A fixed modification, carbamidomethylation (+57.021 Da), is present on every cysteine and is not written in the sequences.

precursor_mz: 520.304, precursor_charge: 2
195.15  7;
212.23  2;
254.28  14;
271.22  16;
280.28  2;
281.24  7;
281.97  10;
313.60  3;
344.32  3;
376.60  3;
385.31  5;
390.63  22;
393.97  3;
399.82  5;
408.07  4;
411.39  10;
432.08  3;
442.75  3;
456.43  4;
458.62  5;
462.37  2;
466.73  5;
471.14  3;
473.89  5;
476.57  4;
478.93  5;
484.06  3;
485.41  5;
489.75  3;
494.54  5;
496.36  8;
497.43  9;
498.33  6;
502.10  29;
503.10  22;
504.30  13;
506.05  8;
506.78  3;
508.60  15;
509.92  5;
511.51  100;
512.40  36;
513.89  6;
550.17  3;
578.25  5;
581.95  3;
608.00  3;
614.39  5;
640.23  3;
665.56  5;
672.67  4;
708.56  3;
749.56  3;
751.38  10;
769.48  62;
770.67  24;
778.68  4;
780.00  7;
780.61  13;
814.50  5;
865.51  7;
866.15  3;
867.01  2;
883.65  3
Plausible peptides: {"RPVQGP[+15.9949]TLR": "85%", "RP[+15.9949]VQGPTLR": "10%"}
Formula: C44H78N16O13 | Calculated monoisotopic mass: 1038.5934 Da | Intensity explained: 41% | Precursor neutral mass: 1038.593 Da | Order taken from the database: V3-G5, P6-R9
Assigned peaks for the first candidate:
- 502.10: y4
- 883.65: y8
- 254.28: b2
- 769.48: y7-NH3
- 271.22: y2-NH3 or y5-H2O++
- 511.51: prec-H2O++
- 770.67: y7-NH3 iso1

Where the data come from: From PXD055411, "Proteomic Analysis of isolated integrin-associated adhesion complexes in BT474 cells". Sample source (organism): Homo sapiens. Experimental condition: strain: BT474; material: isolated integrin-associated adhesion complexes. Acquisition instrument: LTQ FT. Fragments were measured at unit resolution, so match them within 0.5 m/z.